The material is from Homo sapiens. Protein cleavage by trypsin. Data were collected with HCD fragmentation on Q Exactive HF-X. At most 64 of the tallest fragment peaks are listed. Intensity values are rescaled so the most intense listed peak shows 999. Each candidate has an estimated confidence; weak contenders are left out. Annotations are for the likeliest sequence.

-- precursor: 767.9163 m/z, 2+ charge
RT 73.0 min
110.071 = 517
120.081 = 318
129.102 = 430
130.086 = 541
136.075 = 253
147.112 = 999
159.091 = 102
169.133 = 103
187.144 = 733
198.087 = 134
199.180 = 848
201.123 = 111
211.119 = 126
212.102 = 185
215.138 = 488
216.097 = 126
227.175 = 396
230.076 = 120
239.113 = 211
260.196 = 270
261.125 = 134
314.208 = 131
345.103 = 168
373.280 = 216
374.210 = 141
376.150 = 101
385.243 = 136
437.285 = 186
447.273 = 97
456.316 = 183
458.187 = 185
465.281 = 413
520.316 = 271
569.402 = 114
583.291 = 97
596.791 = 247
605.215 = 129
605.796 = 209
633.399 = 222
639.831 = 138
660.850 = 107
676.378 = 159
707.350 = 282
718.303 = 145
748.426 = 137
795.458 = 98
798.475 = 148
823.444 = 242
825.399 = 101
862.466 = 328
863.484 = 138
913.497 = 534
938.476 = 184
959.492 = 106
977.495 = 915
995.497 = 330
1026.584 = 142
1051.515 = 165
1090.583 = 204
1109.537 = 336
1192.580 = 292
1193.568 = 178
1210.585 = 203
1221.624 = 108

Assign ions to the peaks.
129.10,y1-H2O
130.09,y1-NH3
136.08,imm. Y
147.11,y1
159.09,imm. W
187.14,a2
215.14,b2
314.21,b3
385.24,b4
660.85,y11 2+
707.35,y5
1051.52,y8
1221.62,y10

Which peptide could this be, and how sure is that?
TIVAVTKDPNWYK (0.99)

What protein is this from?
Tyrosine-protein kinase CSK (CSK, P41240), residues 37 to 49.

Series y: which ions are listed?
y1, y5, y8, y10 and y11.